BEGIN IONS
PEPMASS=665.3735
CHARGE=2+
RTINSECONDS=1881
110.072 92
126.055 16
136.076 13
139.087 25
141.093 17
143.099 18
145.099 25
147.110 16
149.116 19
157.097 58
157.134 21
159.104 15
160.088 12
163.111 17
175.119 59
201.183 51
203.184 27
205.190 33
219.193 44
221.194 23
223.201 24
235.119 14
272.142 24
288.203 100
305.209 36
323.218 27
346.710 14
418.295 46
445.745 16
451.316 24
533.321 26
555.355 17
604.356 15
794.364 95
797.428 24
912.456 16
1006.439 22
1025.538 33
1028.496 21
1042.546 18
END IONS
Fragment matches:
m/z 175.119: y1 +R
m/z 288.203: y2 +L
m/z 797.428: y7
m/z 912.456: y8 +D
m/z 418.295: b1 +[+304.2054]-L
m/z 533.321: b2 +D
m/z 604.356: b3 +A
m/z 1042.546: b7
m/z 110.072: imm(H)
Top candidate: [+304.2054]-LDAVHSDLR, confident
Chemical formula: C50[13C]7H96N17[15N]O18
Monoisotopic mass: 1328.7355 Da
Precursor mass error: -2.3 ppm
Cleavages seen: 5 of 8
Protein: Putative fatty aldehyde dehydrogenase-like (C7M84_006537, A0A423TET4)
Position in protein: 45-53
Species: Penaeus vannamei
Precursor neutral mass: 1328.732 Da
Specificity: one end was not made by the enzyme

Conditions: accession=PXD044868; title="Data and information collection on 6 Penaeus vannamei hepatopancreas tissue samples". Species: Penaeus vannamei. Conditions of this sample: material: hepatopancreas; treatment: white spot syndrome virus infection; time: 12 h post infection. The proteins underwent trypsin digestion. Acquired on Q Exactive HF.